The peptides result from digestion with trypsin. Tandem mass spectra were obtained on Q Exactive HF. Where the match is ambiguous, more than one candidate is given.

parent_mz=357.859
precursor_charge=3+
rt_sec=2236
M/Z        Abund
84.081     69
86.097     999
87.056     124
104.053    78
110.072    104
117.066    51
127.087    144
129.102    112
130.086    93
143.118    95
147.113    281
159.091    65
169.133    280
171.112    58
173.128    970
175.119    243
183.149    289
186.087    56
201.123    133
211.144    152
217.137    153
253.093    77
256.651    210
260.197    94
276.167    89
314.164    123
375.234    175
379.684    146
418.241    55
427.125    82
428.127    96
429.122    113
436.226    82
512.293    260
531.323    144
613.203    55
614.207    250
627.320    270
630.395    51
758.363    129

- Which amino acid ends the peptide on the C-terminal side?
  Arginine (R)

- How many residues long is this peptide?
  A total of 9 residues.

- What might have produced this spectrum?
  - SLLMDHVTR [very strong, 99%]

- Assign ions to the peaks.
  y(1) = 175.12 | y(2) = 276.17 | y(3) = 375.23 | y(4) = 512.29 | y(4)^2+ = 256.65 | y(5) = 627.32 | y(5)^2+ = 314.16 | y(6) = 758.36 | y(6)^2+ = 379.68 | y(7)^2+ = 436.23 | b(2) = 201.12 | a(2) = 173.13 | int DH = 253.09 | imm(L/I) = 86.10 | imm(M) = 104.05 | imm(H) = 110.07